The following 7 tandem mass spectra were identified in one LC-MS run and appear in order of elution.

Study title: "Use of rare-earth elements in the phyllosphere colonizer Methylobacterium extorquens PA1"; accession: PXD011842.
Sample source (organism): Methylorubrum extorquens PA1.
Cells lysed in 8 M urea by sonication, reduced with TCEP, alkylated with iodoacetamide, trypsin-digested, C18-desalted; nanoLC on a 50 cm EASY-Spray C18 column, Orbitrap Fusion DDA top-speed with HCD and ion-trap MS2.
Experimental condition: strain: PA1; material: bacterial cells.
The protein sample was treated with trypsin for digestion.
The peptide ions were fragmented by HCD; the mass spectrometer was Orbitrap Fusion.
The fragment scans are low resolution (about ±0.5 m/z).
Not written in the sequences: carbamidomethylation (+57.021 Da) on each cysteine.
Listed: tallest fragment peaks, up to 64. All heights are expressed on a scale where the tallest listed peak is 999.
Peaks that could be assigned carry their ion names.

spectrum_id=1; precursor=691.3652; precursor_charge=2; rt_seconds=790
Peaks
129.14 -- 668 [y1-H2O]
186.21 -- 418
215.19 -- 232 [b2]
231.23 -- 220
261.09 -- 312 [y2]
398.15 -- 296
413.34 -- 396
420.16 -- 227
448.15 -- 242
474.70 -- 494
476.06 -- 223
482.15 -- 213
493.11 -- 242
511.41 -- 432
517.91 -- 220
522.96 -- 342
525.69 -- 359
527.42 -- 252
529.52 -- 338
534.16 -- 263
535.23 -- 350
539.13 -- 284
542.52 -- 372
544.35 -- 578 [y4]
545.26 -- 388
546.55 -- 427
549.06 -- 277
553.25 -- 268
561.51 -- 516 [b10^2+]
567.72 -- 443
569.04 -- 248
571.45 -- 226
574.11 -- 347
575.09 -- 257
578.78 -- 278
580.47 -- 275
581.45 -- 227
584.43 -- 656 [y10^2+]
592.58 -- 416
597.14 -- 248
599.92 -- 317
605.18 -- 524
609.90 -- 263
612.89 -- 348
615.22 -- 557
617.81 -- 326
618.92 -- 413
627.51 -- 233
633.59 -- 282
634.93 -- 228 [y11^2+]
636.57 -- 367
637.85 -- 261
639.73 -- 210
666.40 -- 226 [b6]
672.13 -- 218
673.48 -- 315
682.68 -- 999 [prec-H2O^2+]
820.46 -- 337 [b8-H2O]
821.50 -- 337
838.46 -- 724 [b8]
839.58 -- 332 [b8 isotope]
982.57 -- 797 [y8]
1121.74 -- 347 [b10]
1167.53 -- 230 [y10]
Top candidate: LTGKHETAPWNK
ID confidence: 99%

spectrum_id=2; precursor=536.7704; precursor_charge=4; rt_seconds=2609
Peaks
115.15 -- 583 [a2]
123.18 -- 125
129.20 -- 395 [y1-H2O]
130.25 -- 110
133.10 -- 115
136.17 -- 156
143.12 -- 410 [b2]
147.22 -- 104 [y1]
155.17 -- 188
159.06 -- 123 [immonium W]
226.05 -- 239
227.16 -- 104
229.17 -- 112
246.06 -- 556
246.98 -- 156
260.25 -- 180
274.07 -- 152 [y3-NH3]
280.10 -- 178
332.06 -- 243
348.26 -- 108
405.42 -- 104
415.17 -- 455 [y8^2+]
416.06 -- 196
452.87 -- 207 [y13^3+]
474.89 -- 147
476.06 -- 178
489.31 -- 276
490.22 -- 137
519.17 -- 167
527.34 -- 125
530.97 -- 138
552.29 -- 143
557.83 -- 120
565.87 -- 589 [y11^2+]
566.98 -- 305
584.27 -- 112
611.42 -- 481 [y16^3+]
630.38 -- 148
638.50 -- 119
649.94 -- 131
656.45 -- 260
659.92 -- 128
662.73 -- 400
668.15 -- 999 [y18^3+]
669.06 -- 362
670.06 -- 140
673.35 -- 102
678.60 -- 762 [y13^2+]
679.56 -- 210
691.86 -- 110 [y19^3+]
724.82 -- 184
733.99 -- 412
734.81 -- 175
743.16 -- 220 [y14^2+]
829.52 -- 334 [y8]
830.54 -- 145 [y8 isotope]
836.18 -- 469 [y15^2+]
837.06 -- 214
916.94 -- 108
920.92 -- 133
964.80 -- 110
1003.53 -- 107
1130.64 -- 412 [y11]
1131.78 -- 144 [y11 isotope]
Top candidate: AAGNCWEPKPGFPEKIAGSK
ID confidence: 99%

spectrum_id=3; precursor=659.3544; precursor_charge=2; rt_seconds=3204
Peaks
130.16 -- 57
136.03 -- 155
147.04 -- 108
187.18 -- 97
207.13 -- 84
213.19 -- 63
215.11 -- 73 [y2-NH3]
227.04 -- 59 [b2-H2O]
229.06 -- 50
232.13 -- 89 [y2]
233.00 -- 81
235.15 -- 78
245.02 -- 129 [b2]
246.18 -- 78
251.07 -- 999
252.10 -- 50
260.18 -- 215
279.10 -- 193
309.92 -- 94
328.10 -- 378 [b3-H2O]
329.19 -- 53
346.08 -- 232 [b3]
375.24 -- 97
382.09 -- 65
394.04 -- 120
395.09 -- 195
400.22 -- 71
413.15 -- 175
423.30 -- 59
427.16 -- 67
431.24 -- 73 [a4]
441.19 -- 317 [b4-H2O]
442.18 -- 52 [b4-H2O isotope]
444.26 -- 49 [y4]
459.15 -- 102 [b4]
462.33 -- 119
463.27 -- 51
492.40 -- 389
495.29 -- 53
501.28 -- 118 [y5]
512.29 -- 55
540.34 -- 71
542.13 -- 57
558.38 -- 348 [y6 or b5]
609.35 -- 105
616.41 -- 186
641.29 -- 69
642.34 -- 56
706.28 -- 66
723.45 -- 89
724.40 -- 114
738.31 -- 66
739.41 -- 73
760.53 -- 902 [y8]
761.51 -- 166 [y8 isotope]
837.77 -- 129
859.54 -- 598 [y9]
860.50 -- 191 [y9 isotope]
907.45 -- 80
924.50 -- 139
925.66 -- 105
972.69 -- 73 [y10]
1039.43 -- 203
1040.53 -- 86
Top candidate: EDTIVTTGGLVGR
ID confidence: 99%

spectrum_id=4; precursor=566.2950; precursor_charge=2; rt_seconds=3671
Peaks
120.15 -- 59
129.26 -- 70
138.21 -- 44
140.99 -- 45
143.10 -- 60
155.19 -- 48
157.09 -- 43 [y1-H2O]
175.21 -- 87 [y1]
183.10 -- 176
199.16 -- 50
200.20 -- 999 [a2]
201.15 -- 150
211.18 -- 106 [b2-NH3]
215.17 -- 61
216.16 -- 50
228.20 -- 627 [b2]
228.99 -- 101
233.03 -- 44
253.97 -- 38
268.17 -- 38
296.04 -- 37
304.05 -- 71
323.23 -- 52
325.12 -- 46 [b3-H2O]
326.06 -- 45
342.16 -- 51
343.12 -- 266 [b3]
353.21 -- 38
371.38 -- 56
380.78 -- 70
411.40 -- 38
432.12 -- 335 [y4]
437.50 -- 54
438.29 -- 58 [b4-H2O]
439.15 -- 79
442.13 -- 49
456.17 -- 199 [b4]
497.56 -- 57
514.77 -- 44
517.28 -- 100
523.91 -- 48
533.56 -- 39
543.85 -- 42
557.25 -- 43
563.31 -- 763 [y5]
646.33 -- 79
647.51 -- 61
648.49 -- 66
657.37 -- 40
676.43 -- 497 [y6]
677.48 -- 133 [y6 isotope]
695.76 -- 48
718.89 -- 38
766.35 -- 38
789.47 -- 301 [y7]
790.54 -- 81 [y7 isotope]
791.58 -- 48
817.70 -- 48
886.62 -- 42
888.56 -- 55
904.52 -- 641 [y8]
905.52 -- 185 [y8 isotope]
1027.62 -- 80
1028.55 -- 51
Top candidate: NLDLIMGAER
ID confidence: 99%

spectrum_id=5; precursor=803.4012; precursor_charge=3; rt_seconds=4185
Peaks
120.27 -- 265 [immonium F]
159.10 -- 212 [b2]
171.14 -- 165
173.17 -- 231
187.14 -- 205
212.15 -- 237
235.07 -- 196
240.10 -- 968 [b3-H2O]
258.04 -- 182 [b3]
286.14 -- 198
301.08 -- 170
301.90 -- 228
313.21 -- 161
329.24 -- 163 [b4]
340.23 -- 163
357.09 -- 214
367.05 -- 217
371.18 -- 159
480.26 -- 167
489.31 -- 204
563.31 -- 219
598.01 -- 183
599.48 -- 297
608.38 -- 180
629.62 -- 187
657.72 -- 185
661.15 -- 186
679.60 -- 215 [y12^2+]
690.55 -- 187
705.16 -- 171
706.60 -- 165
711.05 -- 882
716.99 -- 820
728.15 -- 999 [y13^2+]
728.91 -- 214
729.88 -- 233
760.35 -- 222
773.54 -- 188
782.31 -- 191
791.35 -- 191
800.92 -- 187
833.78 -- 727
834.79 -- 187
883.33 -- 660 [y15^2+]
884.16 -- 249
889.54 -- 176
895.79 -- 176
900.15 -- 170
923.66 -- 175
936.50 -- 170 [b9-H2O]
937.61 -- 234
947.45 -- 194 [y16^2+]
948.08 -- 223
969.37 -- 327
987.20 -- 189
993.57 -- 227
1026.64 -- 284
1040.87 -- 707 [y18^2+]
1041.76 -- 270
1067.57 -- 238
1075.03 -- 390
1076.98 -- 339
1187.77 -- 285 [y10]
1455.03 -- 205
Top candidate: GTVAGEEYFPLGHTQFNSVINK
ID confidence: 90%

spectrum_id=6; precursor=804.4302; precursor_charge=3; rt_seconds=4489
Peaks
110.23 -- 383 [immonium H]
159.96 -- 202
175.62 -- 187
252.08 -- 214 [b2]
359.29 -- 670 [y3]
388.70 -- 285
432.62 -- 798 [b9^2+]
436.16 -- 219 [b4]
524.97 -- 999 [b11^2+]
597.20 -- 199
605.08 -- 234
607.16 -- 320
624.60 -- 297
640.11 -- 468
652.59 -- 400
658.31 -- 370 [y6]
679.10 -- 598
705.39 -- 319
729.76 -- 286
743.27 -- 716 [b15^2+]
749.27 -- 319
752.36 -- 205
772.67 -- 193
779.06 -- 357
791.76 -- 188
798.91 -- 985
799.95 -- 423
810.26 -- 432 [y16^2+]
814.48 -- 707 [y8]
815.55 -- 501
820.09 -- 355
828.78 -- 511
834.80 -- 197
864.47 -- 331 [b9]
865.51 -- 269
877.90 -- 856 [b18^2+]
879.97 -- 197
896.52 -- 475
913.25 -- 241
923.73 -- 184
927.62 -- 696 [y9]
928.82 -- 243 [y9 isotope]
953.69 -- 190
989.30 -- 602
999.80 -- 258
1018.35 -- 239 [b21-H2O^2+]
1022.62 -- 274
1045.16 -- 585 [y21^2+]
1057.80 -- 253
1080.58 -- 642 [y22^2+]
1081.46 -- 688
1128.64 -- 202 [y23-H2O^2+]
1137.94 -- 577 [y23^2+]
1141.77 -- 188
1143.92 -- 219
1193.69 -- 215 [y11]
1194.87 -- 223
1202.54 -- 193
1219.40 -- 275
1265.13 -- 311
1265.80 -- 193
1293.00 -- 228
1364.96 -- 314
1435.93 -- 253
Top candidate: HNALNATAALAVAHELGVPSDAIR
ID confidence: 99%

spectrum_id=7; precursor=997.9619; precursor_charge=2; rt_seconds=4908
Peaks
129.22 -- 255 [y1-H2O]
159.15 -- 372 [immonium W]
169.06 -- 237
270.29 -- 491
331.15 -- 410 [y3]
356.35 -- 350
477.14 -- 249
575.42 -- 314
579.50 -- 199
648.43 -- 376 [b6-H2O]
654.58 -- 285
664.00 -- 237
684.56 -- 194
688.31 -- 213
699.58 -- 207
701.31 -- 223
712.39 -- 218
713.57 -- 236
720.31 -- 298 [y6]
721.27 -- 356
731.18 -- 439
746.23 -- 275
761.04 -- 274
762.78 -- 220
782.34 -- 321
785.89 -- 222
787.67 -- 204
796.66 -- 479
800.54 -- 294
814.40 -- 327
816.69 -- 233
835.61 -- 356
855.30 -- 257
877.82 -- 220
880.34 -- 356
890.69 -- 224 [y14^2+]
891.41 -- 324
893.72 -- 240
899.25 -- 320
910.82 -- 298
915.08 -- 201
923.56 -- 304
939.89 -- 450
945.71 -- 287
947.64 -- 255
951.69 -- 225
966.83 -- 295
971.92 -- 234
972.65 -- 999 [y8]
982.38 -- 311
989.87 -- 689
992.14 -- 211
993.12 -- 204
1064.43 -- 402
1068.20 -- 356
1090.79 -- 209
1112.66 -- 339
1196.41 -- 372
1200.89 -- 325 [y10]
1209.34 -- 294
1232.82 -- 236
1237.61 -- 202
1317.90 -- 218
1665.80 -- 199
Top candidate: GGTWTYEDLDHFLESPK
ID confidence: 90%